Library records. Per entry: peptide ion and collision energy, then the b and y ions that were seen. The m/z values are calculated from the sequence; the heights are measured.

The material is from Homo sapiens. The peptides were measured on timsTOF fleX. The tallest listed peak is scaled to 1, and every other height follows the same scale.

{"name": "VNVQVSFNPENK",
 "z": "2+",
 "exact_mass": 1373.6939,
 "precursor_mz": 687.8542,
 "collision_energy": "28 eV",
 "mz": [214.12, 441.25, 487.25, 540.31, 627.35, 748.36, 835.39, 934.46, 1062.52],
 "intensity": [0.83, 0.62, 0.75, 0.10, 0.39, 0.64, 1.00, 0.49, 0.54],
 "label": ["b2", "b4", "y4", "b5", "b6", "y6", "y7", "y8", "y9"]}

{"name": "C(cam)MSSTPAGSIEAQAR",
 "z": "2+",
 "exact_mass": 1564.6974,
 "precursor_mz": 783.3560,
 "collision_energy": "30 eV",
 "mz": [246.16, 292.08, 374.21, 379.11, 466.14, 567.19, 574.29, 664.24, 687.38, 735.28, 774.41, 792.30, 831.43, 879.33, 902.47, 999.52, 1100.57, 1187.60, 1274.63, 1320.56, 1405.67],
 "intensity": [1.00, 0.67, 0.68, 0.41, 0.68, 0.40, 0.62, 0.27, 0.54, 0.65, 0.36, 0.34, 0.55, 0.54, 0.21, 0.94, 0.21, 0.40, 0.11, 0.25, 0.59],
 "label": ["y2", "b2", "y3", "b3", "b4", "b5", "y5", "b6", "y6", "b7", "y7", "b8", "y8", "b9", "y9", "y10", "y11", "y12", "y13", "b13", "y14"]}

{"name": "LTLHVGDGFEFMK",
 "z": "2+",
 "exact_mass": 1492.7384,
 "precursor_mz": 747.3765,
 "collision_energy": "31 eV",
 "mz": [465.28, 564.35, 736.40, 758.35, 873.38, 930.40, 1029.47, 1069.53],
 "intensity": [0.11, 0.41, 0.61, 0.91, 0.56, 0.75, 1.00, 0.76],
 "label": ["b4", "b5", "b7", "y6", "y7", "y8", "y9", "b10"]}

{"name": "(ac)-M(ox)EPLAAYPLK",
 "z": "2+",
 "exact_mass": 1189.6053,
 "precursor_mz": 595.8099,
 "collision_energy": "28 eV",
 "mz": [260.20, 357.25, 416.15, 520.31, 529.23, 591.35, 600.27, 662.39, 671.31, 775.47, 872.52, 1001.57],
 "intensity": [0.40, 0.74, 0.30, 0.32, 0.36, 0.15, 0.38, 0.23, 0.52, 0.78, 1.00, 0.48],
 "label": ["y2", "y3", "b3", "y4", "b4", "y5", "b5", "y6", "b6", "y7", "y8", "y9"]}

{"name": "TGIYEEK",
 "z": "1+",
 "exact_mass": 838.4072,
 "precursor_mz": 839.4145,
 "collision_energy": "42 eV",
 "mz": [272.16, 276.16, 405.20, 435.22, 564.27, 568.26, 681.35, 693.31],
 "intensity": [1.00, 0.80, 0.62, 0.34, 0.87, 0.78, 0.48, 0.64],
 "label": ["b3", "y2", "y3", "b4", "b5", "y4", "y5", "b6"]}

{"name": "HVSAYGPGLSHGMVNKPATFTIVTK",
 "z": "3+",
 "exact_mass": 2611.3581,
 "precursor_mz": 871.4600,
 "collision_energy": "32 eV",
 "mz": [237.13, 248.16, 553.77, 615.29, 818.41, 822.45, 969.48, 977.57, 1109.59, 1145.11],
 "intensity": [1.00, 0.29, 0.53, 0.34, 0.56, 0.87, 0.53, 0.79, 0.20, 0.60],
 "label": ["b2", "y2", "b11(2+)", "b6", "b16(2+)", "y15(2+)", "b10", "y9", "y21(2+)", "y22(2+)"]}

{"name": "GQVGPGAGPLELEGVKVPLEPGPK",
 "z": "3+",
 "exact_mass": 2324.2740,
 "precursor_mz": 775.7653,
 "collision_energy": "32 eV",
 "mz": [285.16, 342.18, 398.24, 439.23, 496.25, 560.84, 567.29, 624.31, 681.90, 737.42, 836.49, 851.49, 880.00, 915.52, 944.03, 964.53, 964.58, 992.56, 1021.07, 1070.60, 1120.67, 1249.72, 1361.71],
 "intensity": [0.37, 0.66, 0.61, 0.47, 0.76, 0.73, 0.47, 0.58, 0.50, 0.50, 0.40, 0.60, 1.00, 0.36, 0.20, 0.63, 0.40, 0.82, 0.52, 0.43, 0.34, 0.34, 0.14],
 "label": ["b3", "b4", "y4", "b5", "b6", "y11(2+)", "b7", "b8", "y13(2+)", "y7", "y8", "y16(2+)", "y17(2+)", "y18(2+)", "y19(2+)", "b20(2+)", "y9", "y20(2+)", "y21(2+)", "y22(2+)", "y11", "y12", "b15"]}

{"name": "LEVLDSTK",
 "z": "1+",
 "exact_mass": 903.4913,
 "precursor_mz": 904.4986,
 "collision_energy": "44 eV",
 "mz": [450.22, 563.30, 570.31, 657.35, 662.37, 758.39],
 "intensity": [0.72, 1.00, 0.86, 0.42, 0.82, 0.37],
 "label": ["y4", "y5", "b5", "b6", "y6", "b7"]}

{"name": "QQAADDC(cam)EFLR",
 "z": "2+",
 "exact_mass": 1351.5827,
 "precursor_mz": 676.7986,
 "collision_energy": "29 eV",
 "mz": [514.23, 724.34, 839.37, 954.40, 1025.44, 1065.39, 1096.47],
 "intensity": [0.51, 0.49, 1.00, 0.92, 0.89, 0.52, 0.67],
 "label": ["b5", "y5", "y6", "y7", "y8", "b9", "y9"]}

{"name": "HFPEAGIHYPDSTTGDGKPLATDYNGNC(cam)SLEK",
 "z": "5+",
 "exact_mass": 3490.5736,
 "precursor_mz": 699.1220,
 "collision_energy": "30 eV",
 "mz": [276.16, 542.74, 750.35, 752.37, 777.35, 807.37, 921.41],
 "intensity": [1.00, 0.87, 0.48, 0.69, 0.73, 0.63, 0.42],
 "label": ["y2", "y9(2+)", "y6", "b7", "b14(2+)", "y7", "y8"]}